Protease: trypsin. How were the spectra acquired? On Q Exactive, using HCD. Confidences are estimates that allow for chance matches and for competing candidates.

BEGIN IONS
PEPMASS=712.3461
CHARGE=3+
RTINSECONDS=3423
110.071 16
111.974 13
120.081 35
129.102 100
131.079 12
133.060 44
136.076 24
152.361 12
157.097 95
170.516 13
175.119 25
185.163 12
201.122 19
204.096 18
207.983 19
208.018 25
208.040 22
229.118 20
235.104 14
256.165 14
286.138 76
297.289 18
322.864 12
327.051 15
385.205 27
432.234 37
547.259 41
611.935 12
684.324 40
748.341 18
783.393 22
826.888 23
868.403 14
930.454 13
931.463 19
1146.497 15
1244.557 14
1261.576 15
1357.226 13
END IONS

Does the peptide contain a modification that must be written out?
Yes. Modification list: deamidation on N16.

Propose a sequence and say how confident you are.
GVEVVGVSFDSEFVHN[+0.9840]AWR
Confidence: 99%
Next best: none

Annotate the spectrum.
a(2) at 129.10, b(2) at 157.10, b(3) at 286.14, y(4) at 547.26, y(5) at 684.32, y(3) at 432.23, imm(F) at 120.08, b(4) at 385.21, y(1) at 175.12, y(6) at 783.39, int(VE) at 229.12, int(VE-CO) at 201.12, y(12)^2 at 748.34, imm(H) at 110.07, y(10) at 1261.58, int(VVG) at 256.17, y(10)-NH3 at 1244.56, y(7) at 930.45

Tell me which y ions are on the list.
y1, y3, y4, y5, y6, y7, y10 and y12.